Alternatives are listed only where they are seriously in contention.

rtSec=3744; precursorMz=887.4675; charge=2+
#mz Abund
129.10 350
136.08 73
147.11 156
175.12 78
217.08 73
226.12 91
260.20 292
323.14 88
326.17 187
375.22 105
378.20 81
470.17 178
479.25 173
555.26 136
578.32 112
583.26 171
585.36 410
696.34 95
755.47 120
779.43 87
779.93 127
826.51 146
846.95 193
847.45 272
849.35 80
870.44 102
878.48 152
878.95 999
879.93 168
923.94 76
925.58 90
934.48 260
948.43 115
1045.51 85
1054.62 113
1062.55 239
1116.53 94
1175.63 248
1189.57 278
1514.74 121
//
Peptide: SESSSNKEVAGLPIDLK
Match probability: 99%
Elemental formula: C75H128N20O29
Precursor mass error: +2.7 ppm
Share of listed intensity explained: 55%
Backbone bonds with an ion: 9 of 16
Cleavage: one end was not made by the enzyme
Assigned peaks: 147.11 is y_1, 260.20 is y_2, 375.22 is y_3, 585.36 is y_5, 755.47 is y_7, 826.51 is y_8, 925.58 is y_9, 1054.62 is y_10, 779.43 is y_15(2+), 217.08 is b_2, 849.35 is b_8, 948.43 is b_9, 1189.57 is b_12, 1514.74 is b_15, 129.10 is y_1-H2O, 878.95 is precursor-NH3(2+), 326.17 is int PID, 779.93 is y_15(2+) iso1

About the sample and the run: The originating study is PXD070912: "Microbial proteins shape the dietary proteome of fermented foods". Recorded for this sample: material: tempeh; extract: SDS lysate, S-Trap tryptic peptides. Digestion protease: trypsin. MS instrument: Orbitrap Exploris 480 | fragmentation: HCD.